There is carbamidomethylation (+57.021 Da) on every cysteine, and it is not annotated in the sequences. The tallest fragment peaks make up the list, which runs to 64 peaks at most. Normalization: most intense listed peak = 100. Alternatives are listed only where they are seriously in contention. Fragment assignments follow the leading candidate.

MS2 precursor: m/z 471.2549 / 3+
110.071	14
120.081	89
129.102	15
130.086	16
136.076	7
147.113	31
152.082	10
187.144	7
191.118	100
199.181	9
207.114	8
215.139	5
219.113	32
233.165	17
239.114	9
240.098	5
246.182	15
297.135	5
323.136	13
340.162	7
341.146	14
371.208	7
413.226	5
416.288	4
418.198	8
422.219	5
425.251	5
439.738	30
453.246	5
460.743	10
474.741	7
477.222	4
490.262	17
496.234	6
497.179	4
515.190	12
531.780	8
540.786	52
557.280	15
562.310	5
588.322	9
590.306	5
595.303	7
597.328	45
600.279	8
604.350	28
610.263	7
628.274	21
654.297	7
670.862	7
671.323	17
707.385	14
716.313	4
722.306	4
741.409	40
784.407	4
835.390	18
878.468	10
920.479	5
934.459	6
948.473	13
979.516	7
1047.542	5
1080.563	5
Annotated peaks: 147.113 y1 +K; 246.182 y2 +V; 416.288 y4 +GL; 604.350 y6 +GM; 741.409 y7 +H; 371.208 y7(2+); 878.468 y8 +H; 439.738 y8(2+); 979.516 y9 +T; 490.262 y9(2+); 1080.563 y10 +T; 540.786 y10(2+); 597.328 y11(2+) +I; 670.862 y12(2+) +F; 219.113 b2 +AF; 129.102 y1-H2O; 130.086 y1-NH3; 531.780 y10-H2O(2+); 588.322 y11-H2O(2+); 191.118 a2; 187.144 internal IT-CO; 215.139 internal IT; 239.114 internal TH; 340.162 internal TTH; 453.246 internal ITTH; 477.222 internal TTHH; 110.071 immonium H; 120.081 immonium F
Potential peptides:
#1 AFITTHHGMGLVK (99%)
Modified residues: none
Formula: C64H102N18O16S
Theoretical neutral mass: 1410.7442 Da
Mass error: -0.9 ppm
Bond coverage: 10 of 12
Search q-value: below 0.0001
Precursor neutral mass: 1410.743 Da

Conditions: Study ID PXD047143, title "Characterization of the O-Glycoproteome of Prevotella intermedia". The specimen is from Prevotella intermedia ATCC 25611 = DSM 20706. Experimental condition: strain: ATCC 25611. enzyme=trypsin. Instrument: Orbitrap Fusion Lumos.